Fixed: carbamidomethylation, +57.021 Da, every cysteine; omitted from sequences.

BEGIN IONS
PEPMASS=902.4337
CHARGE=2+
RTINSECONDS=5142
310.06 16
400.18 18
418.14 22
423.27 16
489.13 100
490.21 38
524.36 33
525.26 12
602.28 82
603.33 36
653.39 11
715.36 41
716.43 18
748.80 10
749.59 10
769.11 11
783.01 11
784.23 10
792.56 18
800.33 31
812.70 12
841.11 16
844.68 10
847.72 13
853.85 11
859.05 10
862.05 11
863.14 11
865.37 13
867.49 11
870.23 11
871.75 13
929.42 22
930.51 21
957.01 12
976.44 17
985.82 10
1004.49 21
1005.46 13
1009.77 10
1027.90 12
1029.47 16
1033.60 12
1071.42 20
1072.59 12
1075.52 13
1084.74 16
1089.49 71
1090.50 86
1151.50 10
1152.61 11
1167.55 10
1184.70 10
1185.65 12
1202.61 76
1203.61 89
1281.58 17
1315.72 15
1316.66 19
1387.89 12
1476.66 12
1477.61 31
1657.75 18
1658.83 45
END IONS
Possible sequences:
  [+27.9949]-NFQAILCEFETLYK [highly likely, 90%]
Mods: formylation on the N-terminus; Precursor mass error: -1.2 ppm; Share of listed intensity explained: 56%; Bonds covered: 11 of 13; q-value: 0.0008; From protein: Aspartate beta-hydroxylase domain-containing protein 2 (Asphd2, Q80VP9); Position in protein: 168-181; Measured neutral mass: 1802.853 Da; Order not fixed by the main ion series: N1-Q3
Peak annotations:
310.06  y2
400.18  b3-H2O
418.14  b3
423.27  y3
489.13  b4
490.21  b4+i
524.36  y4
525.26  y4+i
602.28  b5
603.33  b5+i
653.39  y5
715.36  b6
716.43  b6+i
800.33  y6
929.42  y7
976.44  a8
1004.49  b8
1005.46  b8+i
1071.42  y8-H2O
1072.59  y8-H2O+i
1089.49  y8
1151.50  b9
1202.61  y9
1315.72  y10
1476.66  b12-H2O
1477.61  b12-NH3
1657.75  b13

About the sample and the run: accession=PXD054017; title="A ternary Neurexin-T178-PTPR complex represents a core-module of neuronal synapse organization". Organisms in this study: Mus musculus and Rattus norvegicus. Brain or neuron membrane fractions solubilized in CL-91, affinity-purified, run briefly on SDS-PAGE, lanes cut in two sections, in-gel trypsin digest; nanoLC C18, acetic acid/acetonitrile gradient, Orbitrap Elite (CID top10) or Q Exactive HF-X (HCD top25), positive mode. Experimental condition: material: brain membrane fraction; treatment: affinity purification with anti-GBRG2; method: Orbitrap Elite, CID top10. Peptides were generated by digestion with trypsin. Fragments were measured at unit resolution, so match them within 0.5 m/z.